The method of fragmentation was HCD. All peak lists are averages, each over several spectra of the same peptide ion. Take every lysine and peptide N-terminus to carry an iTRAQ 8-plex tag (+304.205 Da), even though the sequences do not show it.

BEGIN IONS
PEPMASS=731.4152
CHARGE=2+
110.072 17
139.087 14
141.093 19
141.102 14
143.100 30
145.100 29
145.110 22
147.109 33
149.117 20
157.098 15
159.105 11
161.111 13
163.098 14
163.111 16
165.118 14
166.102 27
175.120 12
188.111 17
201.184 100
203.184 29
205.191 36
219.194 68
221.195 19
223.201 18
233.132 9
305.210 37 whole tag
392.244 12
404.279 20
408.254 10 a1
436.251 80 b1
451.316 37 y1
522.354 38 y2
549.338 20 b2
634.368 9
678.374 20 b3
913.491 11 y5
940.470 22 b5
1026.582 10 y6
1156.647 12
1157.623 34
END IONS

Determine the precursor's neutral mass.
Neutral mass = 2 × (m/z − 1.00728) = 1460.816 Da.

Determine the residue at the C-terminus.
It is lysine (K).

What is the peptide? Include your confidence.
MIEFDAK
Confidence in the match: 0.99

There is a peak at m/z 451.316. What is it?
m/z 451.316 = y1; the last residue (K), charge 1+.